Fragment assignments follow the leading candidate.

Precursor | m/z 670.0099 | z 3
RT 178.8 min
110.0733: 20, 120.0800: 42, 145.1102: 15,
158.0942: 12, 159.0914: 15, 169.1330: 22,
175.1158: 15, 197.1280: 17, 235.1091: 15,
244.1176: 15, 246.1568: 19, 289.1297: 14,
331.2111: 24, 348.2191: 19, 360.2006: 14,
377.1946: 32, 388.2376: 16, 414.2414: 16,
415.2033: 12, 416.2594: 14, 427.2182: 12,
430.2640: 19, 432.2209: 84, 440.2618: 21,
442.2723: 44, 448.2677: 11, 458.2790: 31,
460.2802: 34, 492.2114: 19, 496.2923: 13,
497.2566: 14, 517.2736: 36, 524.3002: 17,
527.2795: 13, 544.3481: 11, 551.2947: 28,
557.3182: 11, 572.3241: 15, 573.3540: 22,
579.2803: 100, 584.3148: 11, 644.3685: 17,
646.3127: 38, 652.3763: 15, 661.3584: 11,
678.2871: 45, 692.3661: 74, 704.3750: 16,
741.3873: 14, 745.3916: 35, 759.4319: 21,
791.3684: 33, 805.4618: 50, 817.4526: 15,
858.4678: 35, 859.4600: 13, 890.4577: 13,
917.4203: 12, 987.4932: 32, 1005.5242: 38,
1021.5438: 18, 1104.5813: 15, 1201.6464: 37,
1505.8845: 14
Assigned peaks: 120.0800 = F immonium, 145.1102 = cleaved tag, 158.0942 = y1-NH3, 159.0914 = W immonium, 175.1158 = y1, 246.1568 = b1, 289.1297 = y2-NH3, 377.1946 = y3, 442.2723 = b3-H2O, 460.2802 = b3, 492.2114 = y4, 496.2923 = int PVLW, 678.2871 = y5, 759.4319 = b6, 791.3684 = y6, 890.4577 = y7, 987.4932 = y8, 1021.5438 = b8
Top candidate: (+144.10)-TLTIADFDPVLWDAMR - probable, 90%
Mass error: -8.9 ppm; Backbone bonds with an ion: 10 of 15; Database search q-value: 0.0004; Protein match: Serine hydroxymethyltransferase (glyA, B5ELV3); Location: 5-20; Taxon: Acidithiobacillus ferrooxidans; Neutral mass: 2007.008 Da; Stretches of unproven order: L2-T3, I4-D6, F7-D8, A14-M15

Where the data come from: Source species: Acidithiobacillus ferrooxidans ATCC 53993. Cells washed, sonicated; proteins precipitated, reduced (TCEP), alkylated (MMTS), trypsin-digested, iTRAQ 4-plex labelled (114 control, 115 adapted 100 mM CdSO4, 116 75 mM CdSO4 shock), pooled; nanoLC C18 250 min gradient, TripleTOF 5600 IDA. Proteolysis: trypsin. Instrument of acquisition: TripleTOF 5600.